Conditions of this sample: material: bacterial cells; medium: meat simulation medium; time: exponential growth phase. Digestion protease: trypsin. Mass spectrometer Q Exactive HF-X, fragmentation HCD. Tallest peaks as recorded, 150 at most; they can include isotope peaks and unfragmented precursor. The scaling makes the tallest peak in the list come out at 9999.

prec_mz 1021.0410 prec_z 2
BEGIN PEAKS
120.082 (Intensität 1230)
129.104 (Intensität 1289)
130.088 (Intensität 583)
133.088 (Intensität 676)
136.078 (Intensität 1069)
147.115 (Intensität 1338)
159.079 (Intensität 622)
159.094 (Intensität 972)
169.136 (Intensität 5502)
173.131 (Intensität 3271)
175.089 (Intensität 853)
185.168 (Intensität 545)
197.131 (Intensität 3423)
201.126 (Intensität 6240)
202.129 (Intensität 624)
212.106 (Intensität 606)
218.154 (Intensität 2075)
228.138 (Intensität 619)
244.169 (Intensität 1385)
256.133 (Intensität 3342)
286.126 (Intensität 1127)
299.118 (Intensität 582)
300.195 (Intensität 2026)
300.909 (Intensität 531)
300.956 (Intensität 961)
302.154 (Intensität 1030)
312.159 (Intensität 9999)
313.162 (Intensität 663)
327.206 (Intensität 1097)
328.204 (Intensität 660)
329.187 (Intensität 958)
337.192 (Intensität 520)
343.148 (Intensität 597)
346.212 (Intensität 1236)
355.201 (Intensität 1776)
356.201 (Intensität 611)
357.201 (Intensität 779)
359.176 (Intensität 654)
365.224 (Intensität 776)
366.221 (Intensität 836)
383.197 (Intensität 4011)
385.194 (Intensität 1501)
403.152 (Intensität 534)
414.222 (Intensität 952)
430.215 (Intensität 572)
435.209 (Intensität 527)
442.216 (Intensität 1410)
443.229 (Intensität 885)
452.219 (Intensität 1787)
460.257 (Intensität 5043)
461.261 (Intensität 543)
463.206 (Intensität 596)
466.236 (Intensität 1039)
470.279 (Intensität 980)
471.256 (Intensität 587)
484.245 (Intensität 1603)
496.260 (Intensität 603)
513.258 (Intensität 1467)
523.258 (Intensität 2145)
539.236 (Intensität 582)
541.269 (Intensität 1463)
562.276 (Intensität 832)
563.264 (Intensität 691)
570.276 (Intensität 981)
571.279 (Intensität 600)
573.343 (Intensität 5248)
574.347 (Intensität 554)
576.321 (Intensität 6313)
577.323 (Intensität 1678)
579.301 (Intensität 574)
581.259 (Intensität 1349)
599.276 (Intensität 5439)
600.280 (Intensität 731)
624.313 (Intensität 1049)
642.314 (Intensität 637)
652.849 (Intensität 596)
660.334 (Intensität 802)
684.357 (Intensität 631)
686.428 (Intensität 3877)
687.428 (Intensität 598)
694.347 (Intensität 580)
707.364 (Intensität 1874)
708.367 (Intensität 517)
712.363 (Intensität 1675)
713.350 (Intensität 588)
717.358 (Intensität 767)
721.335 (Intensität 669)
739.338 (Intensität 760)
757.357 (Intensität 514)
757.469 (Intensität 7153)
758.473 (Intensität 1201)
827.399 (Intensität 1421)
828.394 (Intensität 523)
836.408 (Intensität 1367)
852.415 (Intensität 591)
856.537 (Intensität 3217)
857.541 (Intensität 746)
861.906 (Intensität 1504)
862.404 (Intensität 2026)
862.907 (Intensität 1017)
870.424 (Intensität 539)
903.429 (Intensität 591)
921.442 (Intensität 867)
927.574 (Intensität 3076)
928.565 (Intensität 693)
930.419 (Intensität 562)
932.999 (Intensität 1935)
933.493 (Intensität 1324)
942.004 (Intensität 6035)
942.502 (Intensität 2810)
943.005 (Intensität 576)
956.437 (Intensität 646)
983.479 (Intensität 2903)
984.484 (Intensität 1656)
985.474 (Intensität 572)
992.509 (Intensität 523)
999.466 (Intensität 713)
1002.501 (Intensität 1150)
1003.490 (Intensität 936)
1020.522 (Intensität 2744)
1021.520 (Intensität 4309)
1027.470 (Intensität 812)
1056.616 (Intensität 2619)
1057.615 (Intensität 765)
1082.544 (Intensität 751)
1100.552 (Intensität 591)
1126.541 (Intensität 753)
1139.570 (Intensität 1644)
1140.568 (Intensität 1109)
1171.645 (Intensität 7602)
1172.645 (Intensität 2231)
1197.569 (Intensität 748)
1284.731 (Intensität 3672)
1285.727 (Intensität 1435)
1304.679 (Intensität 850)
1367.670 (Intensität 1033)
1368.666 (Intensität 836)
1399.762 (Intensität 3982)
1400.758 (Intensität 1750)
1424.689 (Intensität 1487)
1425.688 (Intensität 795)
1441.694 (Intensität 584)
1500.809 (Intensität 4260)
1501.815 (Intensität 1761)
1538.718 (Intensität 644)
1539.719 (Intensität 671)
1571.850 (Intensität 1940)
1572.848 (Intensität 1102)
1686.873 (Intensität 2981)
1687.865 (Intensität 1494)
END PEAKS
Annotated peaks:
- 147.115: y1+ +K
- 218.154: y2+ +A
- 346.212: y3+ +Q
- 460.257: y4+ +N
- 573.343: y5+ +L
- 686.428: y6+ +L
- 757.469: y7+ +A
- 856.537: y8+ +V
- 927.574: y9+ +A
- 1056.616: y10+ +E
- 1171.645: y11+ +D
- 1284.731: y12+ +I
- 1399.762: y13+ +D
- 1500.809: y14+ +T
- 1571.850: y15+ +A
- 1686.873: y16+ +D
- 942.004: y18++ +PV
- 159.079: b2+ +SA
- 256.133: b3+ +P
- 355.201: b4+ +V
- 541.269: b6+ +DA
- 642.314: b7+ +T
- 870.424: b9+ +DI
- 129.104: y1-H2O+
- 130.088: y1-NH3+
- 201.126: y2-NH3+
- 328.204: y3-H2O+
- 329.187: y3-NH3+
- 443.229: y4-NH3+
- 932.999: y18-H2O++
- 337.192: b4-H2O+
- 452.219: b5-H2O+
- 523.258: b6-H2O+
- 739.338: b8-H2O+
- 852.415: b9-H2O+
- 228.138: a3+
- 327.206: a4+
- 169.136: internal-PV-CO
- 197.131: internal-PV
- 312.159: internal-PVD
- 383.197: internal-APVD
- 403.152: internal-DATD
- 484.245: internal-PVDAT
- 599.276: internal-PVDATD
- 202.129: y2-NH3+ 13C
- 313.162: internal-PVD 13C
- 461.261: y4+ 13C
- 574.347: y5+ 13C
- 600.280: internal-PVDATD 13C
- 687.428: y6+ 13C
- 758.473: y7+ 13C
- 857.541: y8+ 13C
- 933.493: y18-H2O++ 13C
- 942.502: y18++ 13C
- 943.005: y18++ 13C2
- 1057.615: y10+ 13C
- 1172.645: y11+ 13C
- 1285.727: y12+ 13C
- 1400.758: y13+ 13C
- 1501.815: y14+ 13C
- 1572.848: y15+ 13C
- 1687.865: y16+ 13C
Candidate peptides:
1) SAPVDATDIDEAVALLNQAK [very strong]
Backbone bonds with an ion: 18 of 19 | Protein match: Pyruvate oxidase (C122C_0656, A0ABM9V149) | Taxon: Leuconostoc gasicomitatum | Observed mass: 2040.067 Da | Stretches of unproven order: S1-A2
Likely also present: TVVWNGPM[Oxidation]GVFEMPNFAK [z=2] - b3+ 300.195, y3+ 365.224, y5+ 576.321, y6+ 707.364, y7+ 836.408, y8+ 983.479, y9+ 1082.544, y10+ 1139.570